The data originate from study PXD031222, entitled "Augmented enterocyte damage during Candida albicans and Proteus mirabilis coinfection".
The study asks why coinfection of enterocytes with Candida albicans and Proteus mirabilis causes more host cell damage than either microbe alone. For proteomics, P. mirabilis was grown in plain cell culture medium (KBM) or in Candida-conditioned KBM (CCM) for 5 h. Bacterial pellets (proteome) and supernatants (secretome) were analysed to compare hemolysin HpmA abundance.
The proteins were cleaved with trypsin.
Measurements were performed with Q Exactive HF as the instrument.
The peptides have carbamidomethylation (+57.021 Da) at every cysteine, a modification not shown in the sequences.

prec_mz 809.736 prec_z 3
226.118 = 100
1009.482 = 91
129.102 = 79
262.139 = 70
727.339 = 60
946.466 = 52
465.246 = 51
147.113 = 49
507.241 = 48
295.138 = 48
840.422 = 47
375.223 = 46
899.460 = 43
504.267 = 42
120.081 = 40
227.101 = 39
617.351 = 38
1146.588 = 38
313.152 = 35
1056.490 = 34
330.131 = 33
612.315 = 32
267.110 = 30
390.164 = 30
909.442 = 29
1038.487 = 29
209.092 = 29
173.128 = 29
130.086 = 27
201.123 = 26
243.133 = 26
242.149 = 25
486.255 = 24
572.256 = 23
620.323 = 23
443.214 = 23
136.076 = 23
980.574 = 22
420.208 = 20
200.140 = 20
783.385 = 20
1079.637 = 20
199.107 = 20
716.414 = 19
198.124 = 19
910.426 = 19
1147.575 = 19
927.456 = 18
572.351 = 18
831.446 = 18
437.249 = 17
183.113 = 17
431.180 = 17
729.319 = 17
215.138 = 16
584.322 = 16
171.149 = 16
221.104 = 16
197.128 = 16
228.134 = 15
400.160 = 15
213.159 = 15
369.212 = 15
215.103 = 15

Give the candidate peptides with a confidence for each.
VVEHFDLSEPQSIDDVLEIDK (confidence 99%)

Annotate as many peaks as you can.
147.11 y1 | 262.14 y2 | 375.22 y3 | 504.27 y4 | 617.35 y5 | 716.41 y6 | 831.45 y7 | 946.47 y8 | 1146.59 y10 | 465.25 b4 | 612.32 b5 | 727.34 b6 | 840.42 b7 | 927.46 b8 | 1056.49 b9 | 129.10 y1-H2O | 130.09 y1-NH3 | 486.26 y4-H2O | 909.44 b8-H2O | 1038.49 b9-H2O | 171.15 a2 | 437.25 a4 | 584.32 a5 | 899.46 a8 | 295.14 internal PQS-H2O | 313.15 internal PQS | 330.13 internal DDV | 400.16 internal HFD | 431.18 internal SIDD | 443.21 internal IDDV | 120.08 immonium F
Probably co-isolated: TKPATLPTGLVIQVPEYLSTGDK, 3+, precursor 810.12. Ions: 420.21 y4 | 507.24 y5 | 620.32 y6 | 783.39 y7 | 980.57 b10 | 1009.48 y9